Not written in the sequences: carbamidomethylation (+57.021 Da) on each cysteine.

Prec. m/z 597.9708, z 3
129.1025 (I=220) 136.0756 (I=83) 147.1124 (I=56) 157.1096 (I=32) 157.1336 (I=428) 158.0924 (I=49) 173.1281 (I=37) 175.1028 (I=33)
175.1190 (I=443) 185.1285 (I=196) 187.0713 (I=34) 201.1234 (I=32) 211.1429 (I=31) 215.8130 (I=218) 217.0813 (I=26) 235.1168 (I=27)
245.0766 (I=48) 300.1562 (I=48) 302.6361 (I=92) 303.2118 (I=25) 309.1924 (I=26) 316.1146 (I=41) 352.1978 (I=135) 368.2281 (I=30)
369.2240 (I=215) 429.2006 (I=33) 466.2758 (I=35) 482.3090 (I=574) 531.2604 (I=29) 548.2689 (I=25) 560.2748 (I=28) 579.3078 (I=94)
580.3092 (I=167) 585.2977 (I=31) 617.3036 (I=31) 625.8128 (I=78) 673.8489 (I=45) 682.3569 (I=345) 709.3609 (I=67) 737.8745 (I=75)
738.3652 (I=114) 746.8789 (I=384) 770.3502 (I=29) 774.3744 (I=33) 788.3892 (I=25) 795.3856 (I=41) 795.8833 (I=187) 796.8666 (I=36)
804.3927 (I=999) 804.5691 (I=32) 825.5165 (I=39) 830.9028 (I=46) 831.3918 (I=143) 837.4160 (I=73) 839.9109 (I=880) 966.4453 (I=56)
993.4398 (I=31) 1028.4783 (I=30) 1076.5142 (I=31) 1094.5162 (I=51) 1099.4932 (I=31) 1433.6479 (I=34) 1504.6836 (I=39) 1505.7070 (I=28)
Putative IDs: {"LADELRQEQENYKR": "99%"}
PTMs: none
Matched intensity: 67%
Cleavages seen: 11 of 13
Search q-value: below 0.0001
Protein: Paramyosin (EmuJ_000763300, A0A068YCY6)
Location: 678-691
Organism: Echinococcus multilocularis
Measured neutral mass: 1790.891 Da
Labelled peaks: [(136.0756, "Imm-Y"), (157.1096, "y_1-H2O"), (157.1336, "a_2"), (158.0924, "y_1-NH3"), (175.1190, "y_1"), (185.1285, "b_2"), (187.0713, "int(AD)"), (217.0813, "int(DE-CO)"), (245.0766, "int(DE)"), (300.1562, "b_3"), (303.2118, "y_2"), (316.1146, "int(ADE)"), (429.2006, "b_4"), (466.2758, "y_3"), (560.2748, "y_13(3+)"), (617.3036, "y_9-NH3(2+)"), (625.8128, "y_9(2+)"), (673.8489, "y_10-NH3(2+)"), (682.3569, "y_10(2+)"), (709.3609, "y_5"), (737.8745, "y_11-H2O(2+)"), (738.3652, "y_11-NH3(2+)"), (746.8789, "y_11(2+)"), (795.3856, "y_12-H2O(2+)"), (795.8833, "y_12-NH3(2+)"), (804.3927, "y_12(2+)"), (830.9028, "y_13-H2O(2+)"), (831.3918, "y_13-NH3(2+)"), (837.4160, "y_6"), (839.9109, "y_13(2+)"), (1076.5142, "y_8-H2O"), (1094.5162, "y_8")]

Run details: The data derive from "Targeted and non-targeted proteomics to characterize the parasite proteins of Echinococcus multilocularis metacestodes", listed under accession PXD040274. Biological source: Echinococcus multilocularis. The enzyme used for digestion was trypsin. Precursors were fragmented using HCD.